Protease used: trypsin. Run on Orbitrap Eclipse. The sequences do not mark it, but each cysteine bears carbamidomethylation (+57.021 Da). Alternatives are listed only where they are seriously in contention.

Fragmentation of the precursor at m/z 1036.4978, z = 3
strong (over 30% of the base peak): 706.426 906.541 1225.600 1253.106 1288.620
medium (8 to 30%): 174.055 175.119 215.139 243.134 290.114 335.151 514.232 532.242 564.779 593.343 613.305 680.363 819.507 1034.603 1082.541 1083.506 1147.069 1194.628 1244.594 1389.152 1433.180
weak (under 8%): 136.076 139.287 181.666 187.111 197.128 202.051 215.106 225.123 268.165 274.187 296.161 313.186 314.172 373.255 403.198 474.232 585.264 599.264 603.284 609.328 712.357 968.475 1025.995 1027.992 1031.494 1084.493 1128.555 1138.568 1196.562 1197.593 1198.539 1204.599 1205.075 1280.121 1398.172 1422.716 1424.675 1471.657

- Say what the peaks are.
  y(1): 175.119
y(2): 274.187
y(3): 373.255
y(5): 593.343
y(6): 706.426
y(7): 819.507
y(8): 906.541
y(9): 1034.603
y(10): 1194.628
y(12): 1422.716
y(17)(2+): 1025.995
y(18)(2+): 1082.541
y(19)(2+): 1147.069
y(21)(2+): 1253.106
y(22)(2+): 1288.620
y(24)(2+): 1433.180
b(2): 243.134
b(3): 314.172
b(4): 532.242
b(5): 603.284
b(12): 1471.657
y(19)-NH3(2+): 1138.568
y(21)-NH3(2+): 1244.594
y(22)-NH3(2+): 1280.121
y(23)-NH3(2+): 1389.152
y(24)-NH3(2+): 1424.675
b(2)-H2O: 225.123
b(3)-H2O: 296.161
b(4)-H2O: 514.232
b(5)-H2O: 585.264
b(10)-NH3: 1196.562
a(2): 215.139
internal AW(diox): 290.114
internal LAW(diox): 403.198
internal LAW(diox)A: 474.232
Imm-Y: 136.076

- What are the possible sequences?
  ELAW(diox)APDEIREEVDNNCQSILGYVVR, high

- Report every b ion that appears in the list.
  b2, b3, b4, b5 and b12.